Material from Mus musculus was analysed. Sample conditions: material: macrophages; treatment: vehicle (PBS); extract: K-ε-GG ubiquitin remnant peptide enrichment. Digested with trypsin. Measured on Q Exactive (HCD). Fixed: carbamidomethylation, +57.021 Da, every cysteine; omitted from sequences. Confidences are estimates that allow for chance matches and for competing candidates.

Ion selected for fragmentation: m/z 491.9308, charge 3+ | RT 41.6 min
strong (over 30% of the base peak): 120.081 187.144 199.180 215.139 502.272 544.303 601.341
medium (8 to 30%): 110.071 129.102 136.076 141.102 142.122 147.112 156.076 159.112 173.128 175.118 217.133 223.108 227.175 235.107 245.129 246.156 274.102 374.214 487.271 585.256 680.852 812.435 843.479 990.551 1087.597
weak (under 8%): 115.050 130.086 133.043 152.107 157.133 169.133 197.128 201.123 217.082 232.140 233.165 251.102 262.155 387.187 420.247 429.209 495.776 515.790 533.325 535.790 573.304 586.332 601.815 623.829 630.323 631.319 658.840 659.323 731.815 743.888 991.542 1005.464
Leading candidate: ITGDPFK[GG]VQQAR 0.99
Theoretical neutral mass: 1472.7736 Da
Precursor error: -2.0 ppm
Cleavages seen: 11 of 11
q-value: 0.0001
Source protein: Far upstream element (FUSE) binding protein 3 (Fubp3, Q3TIX6)
Species: Mus musculus
Fragment matches:
y1: 175.12
y2: 246.16
y3: 374.21
y4: 502.27
y5: 601.34
y6: 843.48
y7: 990.55
y7²⁺: 495.78
y8: 1087.60
y8²⁺: 544.30
y9²⁺: 601.82
y10²⁺: 630.32
y11²⁺: 680.85
b2: 215.14
b4: 387.19
y8-NH3²⁺: 535.79
b2-H2O: 197.13
a2: 187.14
internal PF-CO: 217.13
internal PF: 245.13
internal TGD: 274.10
internal PFK[GG]V: 586.33
immonium F: 120.08